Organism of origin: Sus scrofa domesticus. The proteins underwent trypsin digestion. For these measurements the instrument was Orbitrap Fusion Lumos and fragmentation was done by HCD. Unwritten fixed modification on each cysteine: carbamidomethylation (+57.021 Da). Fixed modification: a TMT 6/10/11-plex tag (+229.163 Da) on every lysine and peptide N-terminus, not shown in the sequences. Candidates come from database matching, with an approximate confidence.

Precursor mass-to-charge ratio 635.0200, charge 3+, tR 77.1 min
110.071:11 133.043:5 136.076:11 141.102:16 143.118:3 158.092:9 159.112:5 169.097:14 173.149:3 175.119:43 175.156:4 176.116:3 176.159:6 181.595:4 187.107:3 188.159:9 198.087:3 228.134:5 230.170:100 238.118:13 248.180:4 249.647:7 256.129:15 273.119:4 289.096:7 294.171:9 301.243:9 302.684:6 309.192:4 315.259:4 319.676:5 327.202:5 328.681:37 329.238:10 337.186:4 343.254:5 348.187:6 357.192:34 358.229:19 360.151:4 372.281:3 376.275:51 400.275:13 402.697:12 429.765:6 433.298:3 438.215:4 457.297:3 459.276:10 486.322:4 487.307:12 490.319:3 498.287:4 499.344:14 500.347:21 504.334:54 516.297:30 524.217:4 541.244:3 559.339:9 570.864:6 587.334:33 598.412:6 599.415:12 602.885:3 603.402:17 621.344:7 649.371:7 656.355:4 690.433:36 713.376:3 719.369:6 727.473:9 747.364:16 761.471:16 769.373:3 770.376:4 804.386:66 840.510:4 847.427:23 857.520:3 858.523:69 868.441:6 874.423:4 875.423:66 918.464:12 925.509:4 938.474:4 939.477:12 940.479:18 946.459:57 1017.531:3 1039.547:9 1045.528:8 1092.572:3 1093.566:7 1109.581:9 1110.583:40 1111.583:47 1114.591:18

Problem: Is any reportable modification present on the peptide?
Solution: Negative.

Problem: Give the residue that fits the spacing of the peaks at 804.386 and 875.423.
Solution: With a residue mass of 71.037, alanine (A) matches the gap of 71.037.

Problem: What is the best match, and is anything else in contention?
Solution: QTGACGAAVPASVQK - 99%

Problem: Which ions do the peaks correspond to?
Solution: 133.043 -> imm. C(cam), 141.102 -> internal-PA-CO, 159.112 -> internal-SV-CO, 169.097 -> internal-PA, 187.107 -> internal-SV, 228.134 -> internal-VQ, 230.170 -> intact tag, 238.118 -> internal-PAS-H2O, 256.129 -> internal-PAS, 289.096 -> internal-GAC, 358.229 -> b_1, 376.275 -> y_1, 429.765 -> y_6++, 459.276 -> b_2, 486.322 -> y_2-H2O, 487.307 -> y_2-NH3, 498.287 -> b_3-H2O, 504.334 -> y_2, 516.297 -> b_3, 559.339 -> a_4, 587.334 -> b_4, 603.402 -> y_3, 690.433 -> y_4, 719.369 -> a_5, 747.364 -> b_5, 761.471 -> y_5, 804.386 -> b_6, 840.510 -> y_6-H2O, 847.427 -> a_7, 858.523 -> y_6, 875.423 -> b_7, 918.464 -> a_8, 946.459 -> b_8, 1017.531 -> a_9, 1045.528 -> b_9

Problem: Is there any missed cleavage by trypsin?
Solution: No, none.

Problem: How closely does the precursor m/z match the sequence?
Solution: That is an error of -0.9 ppm, since the calculated m/z is 635.0206.

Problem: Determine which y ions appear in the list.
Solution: y1, y2, y3, y4, y5 and y6.